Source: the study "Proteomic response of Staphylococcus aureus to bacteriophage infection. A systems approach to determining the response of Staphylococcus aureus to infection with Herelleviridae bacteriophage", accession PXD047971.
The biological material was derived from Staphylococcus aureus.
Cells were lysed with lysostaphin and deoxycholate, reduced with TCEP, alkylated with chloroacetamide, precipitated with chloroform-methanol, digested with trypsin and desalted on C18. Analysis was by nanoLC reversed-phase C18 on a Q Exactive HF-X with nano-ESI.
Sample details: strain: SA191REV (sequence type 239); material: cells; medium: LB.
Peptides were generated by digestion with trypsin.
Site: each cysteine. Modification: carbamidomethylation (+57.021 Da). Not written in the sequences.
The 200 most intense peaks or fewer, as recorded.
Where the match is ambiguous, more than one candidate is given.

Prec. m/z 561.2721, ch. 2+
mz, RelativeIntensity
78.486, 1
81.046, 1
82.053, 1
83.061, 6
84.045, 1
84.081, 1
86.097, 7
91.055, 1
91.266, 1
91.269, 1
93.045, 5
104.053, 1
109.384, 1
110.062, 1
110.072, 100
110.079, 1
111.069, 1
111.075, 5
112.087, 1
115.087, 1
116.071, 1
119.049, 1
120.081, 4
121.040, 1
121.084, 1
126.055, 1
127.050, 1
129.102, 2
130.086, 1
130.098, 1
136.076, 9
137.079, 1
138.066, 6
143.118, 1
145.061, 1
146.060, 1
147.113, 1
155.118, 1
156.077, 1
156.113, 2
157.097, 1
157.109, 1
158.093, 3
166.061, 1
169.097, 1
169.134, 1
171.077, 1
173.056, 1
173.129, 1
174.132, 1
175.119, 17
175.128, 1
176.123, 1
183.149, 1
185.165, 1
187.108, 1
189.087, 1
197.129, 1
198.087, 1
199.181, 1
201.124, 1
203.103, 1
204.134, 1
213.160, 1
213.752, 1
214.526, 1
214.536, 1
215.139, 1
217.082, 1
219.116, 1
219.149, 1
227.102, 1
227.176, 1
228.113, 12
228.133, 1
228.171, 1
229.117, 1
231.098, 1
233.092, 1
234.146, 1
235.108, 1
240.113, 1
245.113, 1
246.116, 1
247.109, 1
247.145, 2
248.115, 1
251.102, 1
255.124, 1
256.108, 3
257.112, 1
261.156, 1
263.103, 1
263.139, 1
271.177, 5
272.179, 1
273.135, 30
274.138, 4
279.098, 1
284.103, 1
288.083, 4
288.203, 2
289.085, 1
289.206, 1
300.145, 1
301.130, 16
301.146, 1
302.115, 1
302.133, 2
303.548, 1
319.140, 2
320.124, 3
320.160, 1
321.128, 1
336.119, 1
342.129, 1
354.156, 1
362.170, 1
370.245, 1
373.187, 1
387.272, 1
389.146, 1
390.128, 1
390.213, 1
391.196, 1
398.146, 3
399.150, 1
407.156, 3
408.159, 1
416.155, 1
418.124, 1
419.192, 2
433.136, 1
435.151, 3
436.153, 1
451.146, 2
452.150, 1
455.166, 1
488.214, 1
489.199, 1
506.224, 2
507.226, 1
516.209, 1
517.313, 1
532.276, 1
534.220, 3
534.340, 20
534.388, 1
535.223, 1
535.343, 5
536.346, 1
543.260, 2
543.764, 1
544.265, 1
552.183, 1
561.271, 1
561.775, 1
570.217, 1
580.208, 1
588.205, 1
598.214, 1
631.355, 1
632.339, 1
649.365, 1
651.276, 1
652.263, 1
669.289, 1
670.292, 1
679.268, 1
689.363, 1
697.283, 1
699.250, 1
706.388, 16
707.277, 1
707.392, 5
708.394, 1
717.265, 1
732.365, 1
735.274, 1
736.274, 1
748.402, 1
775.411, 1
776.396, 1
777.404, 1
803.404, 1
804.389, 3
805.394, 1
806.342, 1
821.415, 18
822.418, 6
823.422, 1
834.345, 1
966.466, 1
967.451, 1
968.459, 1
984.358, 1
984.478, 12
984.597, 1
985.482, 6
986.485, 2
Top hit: HYN[+0.9840]GDFVIR (very strong)
PTMs: deamidation on N3
Molecular formula: C51H72N14O15
Error: -0.5 ppm
Share of listed intensity explained: 77%
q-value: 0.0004
Source protein: Glutamate--tRNA ligase (gltX, P67021)
Measured neutral mass: 1120.530 Da
Order not fixed by the main ion series: none
Fragment ions:
m/z 175.119: y1+ +R
m/z 288.203: y2+ +I
m/z 387.272: y3+ +V
m/z 534.340: y4+ +F
m/z 649.365: y5+ +D
m/z 706.388: y6+ +G
m/z 821.415: y7+ +N[+0.9840]
m/z 984.478: y8+ +Y
m/z 301.130: b2+ +HY
m/z 416.155: b3+ +N[+0.9840]
m/z 588.205: b5+ +GD
m/z 735.274: b6+ +F
m/z 834.345: b7+ +V
m/z 157.109: y1-H2O+
m/z 158.093: y1-NH3+
m/z 271.177: y2-NH3+
m/z 370.245: y3-NH3+
m/z 517.313: y4-NH3+
m/z 631.355: y5-H2O+
m/z 632.339: y5-NH3+
m/z 689.363: y6-NH3+
m/z 803.404: y7-H2O+
m/z 804.389: y7-NH3+
m/z 966.466: y8-H2O+
m/z 967.451: y8-NH3+
m/z 398.146: b3-H2O+
m/z 455.166: b4-H2O+
m/z 717.265: b6-H2O+
m/z 273.135: a2+
m/z 707.277: a6+
m/z 806.342: a7+
m/z 561.271: prec++
m/z 145.061: int. N[+0.9840]G-CO
m/z 173.056: int. N[+0.9840]G
m/z 185.165: int. VI-CO
m/z 213.160: int. VI
m/z 219.149: int. FV-CO
m/z 235.108: int. DF-CO
m/z 247.145: int. FV
m/z 251.102: int. YN[+0.9840]-CO
m/z 263.103: int. DF
m/z 279.098: int. YN[+0.9840]
m/z 288.083: int. N[+0.9840]GD
m/z 320.124: int. GDF
m/z 336.119: int. YN[+0.9840]G
m/z 362.170: int. DFV
m/z 419.192: int. GDFV
m/z 435.151: int. N[+0.9840]GDF
m/z 451.146: int. YN[+0.9840]GD
m/z 86.097: imm L/I
m/z 110.072: imm H
m/z 112.087: imm R-NH3
m/z 120.081: imm F
m/z 136.076: imm Y
m/z 111.075: imm H iso1
m/z 121.084: imm F iso1
m/z 137.079: imm Y iso1
m/z 176.123: y1+ iso1
m/z 272.179: y2-NH3+ iso1
m/z 274.138: a2+ iso1
m/z 289.085: int. N[+0.9840]GD iso1
m/z 289.206: y2+ iso1
m/z 302.133: b2+ iso1
m/z 321.128: int. GDF iso1
m/z 399.150: b3-H2O+ iso1
m/z 436.153: int. N[+0.9840]GDF iso1
m/z 452.150: int. YN[+0.9840]GD iso1
m/z 535.343: y4+ iso1
m/z 536.346: y4+ iso2
m/z 561.775: prec++ iso1
m/z 707.392: y6+ iso1
m/z 708.394: y6+ iso2
m/z 736.274: b6+ iso1
m/z 805.394: y7-NH3+ iso1
m/z 822.418: y7+ iso1
m/z 823.422: y7+ iso2
m/z 968.459: y8-NH3+ iso1
m/z 985.482: y8+ iso1
m/z 986.485: y8+ iso2